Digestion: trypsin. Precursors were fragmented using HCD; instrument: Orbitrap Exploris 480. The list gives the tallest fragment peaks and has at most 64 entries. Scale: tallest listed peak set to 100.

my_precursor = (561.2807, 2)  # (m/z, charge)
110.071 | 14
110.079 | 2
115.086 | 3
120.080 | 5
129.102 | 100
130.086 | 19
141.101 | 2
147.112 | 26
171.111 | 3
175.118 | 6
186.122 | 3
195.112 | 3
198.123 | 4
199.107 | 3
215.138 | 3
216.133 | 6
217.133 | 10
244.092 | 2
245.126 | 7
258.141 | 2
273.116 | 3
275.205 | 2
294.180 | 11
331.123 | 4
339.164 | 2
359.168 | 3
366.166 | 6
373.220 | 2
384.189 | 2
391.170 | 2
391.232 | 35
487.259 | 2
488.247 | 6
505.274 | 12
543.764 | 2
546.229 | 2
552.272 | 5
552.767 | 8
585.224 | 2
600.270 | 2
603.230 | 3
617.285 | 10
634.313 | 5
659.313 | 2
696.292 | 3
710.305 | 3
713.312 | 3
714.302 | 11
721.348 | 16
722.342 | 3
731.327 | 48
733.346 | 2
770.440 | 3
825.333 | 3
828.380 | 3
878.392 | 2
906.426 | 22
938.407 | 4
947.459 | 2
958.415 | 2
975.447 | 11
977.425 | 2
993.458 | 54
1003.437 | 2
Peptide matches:
1. KSGQSENPFK, 0.99
Mods: none
Calculated monoisotopic mass: 1120.5513 Da
Error: -4.0 ppm
Intensity explained: 84%
Precursor neutral mass: 1120.547 Da
Order not shown by the fragments: G3-Q4
Peak assignments: 120.08 (Imm-F); 129.10 (y1-18); 130.09 (y1-17); 147.11 (y1); 198.12 (b2-18); 199.11 (b2-17); 216.13 (b2); 217.13 (int PF-28); 244.09 (int EN); 245.13 (int PF); 273.12 (int SGQ); 294.18 (y2); 331.12 (int SEN); 359.17 (int NPF); 366.17 (b7^2); 373.22 (y3-18); 384.19 (b4-17); 391.23 (y3); 488.25 (b5); 505.27 (y4); 552.27 (precursor-18^2); 552.77 (precursor-17^2); 617.29 (b6); 634.31 (y5); 713.31 (b7-18); 714.30 (b7-17); 721.35 (y6); 731.33 (b7); 828.38 (b8); 906.43 (y8); 947.46 (a9); 958.42 (b9-17); 975.45 (b9); 993.46 (y9)